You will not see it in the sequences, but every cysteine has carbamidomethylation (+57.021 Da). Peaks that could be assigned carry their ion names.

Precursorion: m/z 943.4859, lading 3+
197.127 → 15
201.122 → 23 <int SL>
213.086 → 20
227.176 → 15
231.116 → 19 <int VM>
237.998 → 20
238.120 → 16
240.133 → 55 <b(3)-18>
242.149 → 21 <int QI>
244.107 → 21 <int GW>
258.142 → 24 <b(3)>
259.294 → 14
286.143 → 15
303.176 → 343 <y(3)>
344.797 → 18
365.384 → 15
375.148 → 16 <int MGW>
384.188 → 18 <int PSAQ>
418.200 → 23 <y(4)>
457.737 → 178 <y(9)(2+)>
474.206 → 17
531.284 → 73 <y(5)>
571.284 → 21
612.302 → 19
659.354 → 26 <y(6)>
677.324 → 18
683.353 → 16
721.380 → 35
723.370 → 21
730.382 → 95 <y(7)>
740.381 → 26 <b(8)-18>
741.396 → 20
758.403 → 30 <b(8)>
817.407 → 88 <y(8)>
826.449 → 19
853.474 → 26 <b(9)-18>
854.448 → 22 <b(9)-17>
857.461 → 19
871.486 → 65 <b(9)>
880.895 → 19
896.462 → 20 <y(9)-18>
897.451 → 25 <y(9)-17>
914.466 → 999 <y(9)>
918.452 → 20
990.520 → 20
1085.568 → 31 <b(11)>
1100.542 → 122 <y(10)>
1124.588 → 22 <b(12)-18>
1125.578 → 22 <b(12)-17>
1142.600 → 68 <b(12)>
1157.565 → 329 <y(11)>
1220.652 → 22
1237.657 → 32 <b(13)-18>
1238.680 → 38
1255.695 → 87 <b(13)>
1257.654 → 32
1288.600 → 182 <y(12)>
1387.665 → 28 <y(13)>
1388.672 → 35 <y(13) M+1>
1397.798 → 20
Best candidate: LGSLSTQALVDGLWVMGWPSAQIDGAR (prob. 99%)
Precursor mass error: +1.1 ppm | Share of listed intensity explained: 86% | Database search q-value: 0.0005 | From protein: Demethylmenaquinone methyltransferase (PTTT1_LOCUS46377, A0A8J9T519) | Protein positions: 40-66 | Organism: Phaeodactylum tricornutum | Observed mass: 2827.436 Da

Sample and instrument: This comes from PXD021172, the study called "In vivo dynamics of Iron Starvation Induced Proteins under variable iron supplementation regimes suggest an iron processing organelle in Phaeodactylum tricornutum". The sample comes from Phaeodactylum tricornutum. The proteins had been digested by trypsin. MS used: Q Exactive Plus.